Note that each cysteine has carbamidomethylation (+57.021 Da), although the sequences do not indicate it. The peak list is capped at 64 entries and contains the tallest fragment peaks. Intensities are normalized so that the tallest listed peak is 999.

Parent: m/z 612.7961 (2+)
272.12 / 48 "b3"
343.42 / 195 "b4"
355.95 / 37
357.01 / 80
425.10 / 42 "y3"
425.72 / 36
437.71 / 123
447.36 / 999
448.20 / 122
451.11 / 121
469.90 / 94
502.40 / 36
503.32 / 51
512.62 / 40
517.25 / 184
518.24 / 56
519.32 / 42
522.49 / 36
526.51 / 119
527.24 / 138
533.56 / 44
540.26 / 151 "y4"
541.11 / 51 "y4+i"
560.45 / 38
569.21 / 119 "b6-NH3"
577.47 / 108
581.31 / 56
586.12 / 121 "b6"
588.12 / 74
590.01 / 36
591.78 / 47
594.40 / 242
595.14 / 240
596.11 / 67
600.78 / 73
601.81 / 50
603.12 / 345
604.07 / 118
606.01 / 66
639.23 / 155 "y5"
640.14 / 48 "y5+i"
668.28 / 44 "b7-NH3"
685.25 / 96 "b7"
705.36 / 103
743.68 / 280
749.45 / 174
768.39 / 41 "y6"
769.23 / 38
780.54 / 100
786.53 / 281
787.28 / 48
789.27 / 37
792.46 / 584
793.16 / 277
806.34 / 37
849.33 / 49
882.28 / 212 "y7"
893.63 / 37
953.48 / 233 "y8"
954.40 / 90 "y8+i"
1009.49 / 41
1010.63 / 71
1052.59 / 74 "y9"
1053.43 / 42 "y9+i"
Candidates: {"TAVANEVDYSR": 0.99}
PTMs: none; Mass error: -0.5 ppm; Matched intensity: 22%; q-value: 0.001; Protein: Serine hydroxymethyltransferase (KP509_28G027700, A0A8T2RCT2); Protein's organism: Ceratopteris richardii; Termini: one end was not made by the enzyme; Residues whose order the peaks leave open: T1-A2, Y9-R11

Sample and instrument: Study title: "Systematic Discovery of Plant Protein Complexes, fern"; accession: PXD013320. In terms of species, the sample is from Ceratopteris richardii. The sample: run type: fraction series; material: frond extract; extract: native extract, size exclusion chromatography. Protein cleavage by trypsin. The data come from Orbitrap Fusion. Fragment m/z values are accurate only to about 0.5.